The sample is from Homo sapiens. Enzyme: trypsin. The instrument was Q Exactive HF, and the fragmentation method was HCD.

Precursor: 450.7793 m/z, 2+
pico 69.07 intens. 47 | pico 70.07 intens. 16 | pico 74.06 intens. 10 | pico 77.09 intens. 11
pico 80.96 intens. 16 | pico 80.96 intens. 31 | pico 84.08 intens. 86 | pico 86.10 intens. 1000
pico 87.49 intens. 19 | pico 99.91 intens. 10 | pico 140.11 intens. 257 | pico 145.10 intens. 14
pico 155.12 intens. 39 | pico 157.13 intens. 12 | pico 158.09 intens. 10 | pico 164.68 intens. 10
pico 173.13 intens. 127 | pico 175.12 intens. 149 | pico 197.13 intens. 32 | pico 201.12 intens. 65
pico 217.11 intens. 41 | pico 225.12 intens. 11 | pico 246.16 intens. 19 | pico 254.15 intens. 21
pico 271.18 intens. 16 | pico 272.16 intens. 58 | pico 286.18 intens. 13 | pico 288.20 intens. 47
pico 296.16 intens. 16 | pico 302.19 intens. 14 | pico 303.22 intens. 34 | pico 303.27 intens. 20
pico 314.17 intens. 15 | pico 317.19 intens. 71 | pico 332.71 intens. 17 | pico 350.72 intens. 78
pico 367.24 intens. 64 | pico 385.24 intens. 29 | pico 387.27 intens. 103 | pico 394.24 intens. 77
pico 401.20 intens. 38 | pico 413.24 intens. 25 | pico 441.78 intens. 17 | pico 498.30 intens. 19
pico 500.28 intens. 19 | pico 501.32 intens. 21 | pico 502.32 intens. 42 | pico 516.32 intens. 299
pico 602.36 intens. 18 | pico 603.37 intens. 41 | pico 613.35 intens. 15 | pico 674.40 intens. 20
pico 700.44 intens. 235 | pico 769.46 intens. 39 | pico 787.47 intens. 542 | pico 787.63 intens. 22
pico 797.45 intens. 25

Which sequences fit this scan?
ISK[Propionyl]EVIR
Chance of being right: 90%

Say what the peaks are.
86.10 imm(L/I)
158.09 y1-17
173.13 a2
175.12 y1
201.12 b2
254.15 internal SK[Propionyl]-18
271.18 y2-17
272.16 internal SK[Propionyl]
288.20 y2
350.72 y5(2+)
367.24 b3-18
385.24 b3
387.27 y3
394.24 y6(2+)
401.20 internal SK[Propionyl]E
413.24 internal K[Propionyl]EV
441.78 parent-18(2+)
498.30 y4-18
516.32 y4
613.35 b5
700.44 y5
769.46 y6-18
787.47 y6

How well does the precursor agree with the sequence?
The deviation from the calculated m/z of 450.7793 is 0.0 ppm.